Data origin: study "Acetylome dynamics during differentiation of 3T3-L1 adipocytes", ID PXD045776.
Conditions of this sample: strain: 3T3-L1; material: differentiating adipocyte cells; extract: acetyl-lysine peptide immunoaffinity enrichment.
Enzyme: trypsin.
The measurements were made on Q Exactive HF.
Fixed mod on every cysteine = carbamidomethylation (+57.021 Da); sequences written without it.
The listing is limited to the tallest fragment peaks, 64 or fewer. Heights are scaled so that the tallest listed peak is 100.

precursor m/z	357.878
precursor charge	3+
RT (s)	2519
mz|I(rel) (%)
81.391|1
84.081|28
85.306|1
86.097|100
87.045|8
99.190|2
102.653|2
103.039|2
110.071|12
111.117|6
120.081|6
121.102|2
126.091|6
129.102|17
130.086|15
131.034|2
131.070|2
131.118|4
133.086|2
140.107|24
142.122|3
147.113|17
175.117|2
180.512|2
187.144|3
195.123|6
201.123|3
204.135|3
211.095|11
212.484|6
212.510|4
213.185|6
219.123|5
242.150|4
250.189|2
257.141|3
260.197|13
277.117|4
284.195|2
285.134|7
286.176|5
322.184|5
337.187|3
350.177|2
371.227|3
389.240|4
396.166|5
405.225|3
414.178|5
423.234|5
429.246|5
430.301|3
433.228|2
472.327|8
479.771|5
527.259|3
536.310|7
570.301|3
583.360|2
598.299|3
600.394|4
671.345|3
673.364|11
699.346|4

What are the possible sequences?
ITK[Propionyl]HFELK
Estimated probability: 90%

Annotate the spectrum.
84.08 = immonium K-NH3; 86.10 = immonium L/I; 110.07 = immonium H; 120.08 = immonium F; 129.10 = y1-H2O; 130.09 = y1-NH3; 147.11 = y1; 187.14 = a2; 195.12 = y3 2+; 257.14 = int. HF-CO; 260.20 = y2; 277.12 = int. FE; 285.13 = int. HF; 286.18 = int. TK[Propionyl]; 322.18 = int. K[Propionyl]H; 337.19 = y5 2+; 371.23 = y3-H2O; 389.24 = y3; 396.17 = int. HFE-H2O; 405.23 = int. TK[Propionyl]H-H2O; 414.18 = int. HFE; 423.23 = int. TK[Propionyl]H; 429.25 = y6 2+; 479.77 = y7 2+; 527.26 = int. HFEL; 536.31 = precursor 2+; 570.30 = int. TK[Propionyl]HF; 598.30 = int. K[Propionyl]HFE; 673.36 = y5

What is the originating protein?
GTP:AMP phosphotransferase AK3, mitochondrial (Ak3, Q9WTP7), residues 27 to 34.